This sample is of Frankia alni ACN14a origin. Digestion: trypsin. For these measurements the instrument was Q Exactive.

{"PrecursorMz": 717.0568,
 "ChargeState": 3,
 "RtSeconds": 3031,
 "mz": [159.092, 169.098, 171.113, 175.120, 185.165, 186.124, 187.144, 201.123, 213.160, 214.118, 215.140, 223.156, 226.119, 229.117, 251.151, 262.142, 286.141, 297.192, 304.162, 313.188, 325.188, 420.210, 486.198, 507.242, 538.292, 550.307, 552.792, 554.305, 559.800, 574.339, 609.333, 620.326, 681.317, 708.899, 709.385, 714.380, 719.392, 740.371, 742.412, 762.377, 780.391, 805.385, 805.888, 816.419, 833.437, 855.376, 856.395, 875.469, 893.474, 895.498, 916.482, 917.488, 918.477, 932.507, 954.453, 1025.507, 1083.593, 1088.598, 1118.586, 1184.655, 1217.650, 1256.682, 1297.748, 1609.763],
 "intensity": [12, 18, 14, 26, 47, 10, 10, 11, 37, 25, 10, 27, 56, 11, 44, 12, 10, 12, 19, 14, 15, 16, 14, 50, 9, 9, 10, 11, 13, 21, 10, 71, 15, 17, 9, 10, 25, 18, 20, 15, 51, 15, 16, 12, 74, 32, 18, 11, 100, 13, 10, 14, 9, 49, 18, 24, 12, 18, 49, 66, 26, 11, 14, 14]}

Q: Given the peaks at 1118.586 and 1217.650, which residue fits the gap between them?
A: Gap 99.064: valine (V), residue mass 99.068.

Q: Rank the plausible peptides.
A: IVAEHTEIPAGVVNVISSADK 99%

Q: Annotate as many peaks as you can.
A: [(169.098, "internal-PA"), (171.113, "internal-VA"), (185.165, "a2"), (186.124, "internal-VN-CO"), (201.123, "internal-IS"), (213.160, "b2"), (214.118, "internal-VN"), (226.119, "internal-PAG"), (262.142, "y2"), (313.188, "internal-VVN"), (325.188, "internal-PAGV"), (420.210, "y4"), (507.242, "y5"), (559.800, "b11 2+"), (609.333, "b12 2+"), (620.326, "y6"), (719.392, "y7"), (762.377, "b7-H2O"), (780.391, "b7"), (816.419, "y8-NH3"), (833.437, "y8"), (875.469, "b8-H2O"), (893.474, "b8"), (932.507, "y9"), (1088.598, "y11"), (1118.586, "b11"), (1217.650, "b12"), (1256.682, "y13")]
Probably co-isolated: VITPQPSWDVAVDADELHR, 3+, precursor 716.70. Ions: y1 175.120, y4 554.305, y6 740.371, y9 1025.507, y14 1609.763